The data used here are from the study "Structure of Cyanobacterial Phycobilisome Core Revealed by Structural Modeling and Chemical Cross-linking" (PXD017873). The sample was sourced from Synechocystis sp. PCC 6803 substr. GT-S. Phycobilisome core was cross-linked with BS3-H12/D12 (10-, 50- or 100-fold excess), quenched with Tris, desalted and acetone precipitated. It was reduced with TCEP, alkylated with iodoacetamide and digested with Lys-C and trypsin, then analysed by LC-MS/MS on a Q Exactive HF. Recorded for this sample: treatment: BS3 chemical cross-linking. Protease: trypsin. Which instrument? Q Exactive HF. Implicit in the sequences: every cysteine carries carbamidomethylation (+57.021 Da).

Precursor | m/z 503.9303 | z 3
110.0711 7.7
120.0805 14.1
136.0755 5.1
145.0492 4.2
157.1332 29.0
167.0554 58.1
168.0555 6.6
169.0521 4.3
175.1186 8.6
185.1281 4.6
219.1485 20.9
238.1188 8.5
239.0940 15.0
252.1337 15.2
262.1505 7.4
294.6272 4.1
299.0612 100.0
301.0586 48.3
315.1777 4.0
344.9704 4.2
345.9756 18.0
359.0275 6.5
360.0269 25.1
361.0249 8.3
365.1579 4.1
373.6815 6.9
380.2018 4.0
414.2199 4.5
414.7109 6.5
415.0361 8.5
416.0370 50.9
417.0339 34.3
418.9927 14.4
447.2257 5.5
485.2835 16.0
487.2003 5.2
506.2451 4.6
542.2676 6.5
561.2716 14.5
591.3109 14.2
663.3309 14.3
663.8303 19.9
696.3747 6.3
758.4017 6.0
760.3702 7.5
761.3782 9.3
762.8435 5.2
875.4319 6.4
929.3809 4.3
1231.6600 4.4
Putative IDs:
1. AIIEAHNSLSNANR (90%)
Calculated mass: 1508.7696 Da
Precursor mass error: -0.3 ppm
Matched intensity: 16%
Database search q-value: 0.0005
Taxon: Synechocystis sp.
Stretches of unproven order: A1-I2, I3-E4, A5-H6, N7-L9, S10-N13
Fragment matches: imm(H) at 110.07; a2 at 157.13; y1 at 175.12; b2 at 185.13; y10++ at 542.27; y5 at 561.27; y12++ at 663.33; y12++ iso1 at 663.83; y8 at 875.43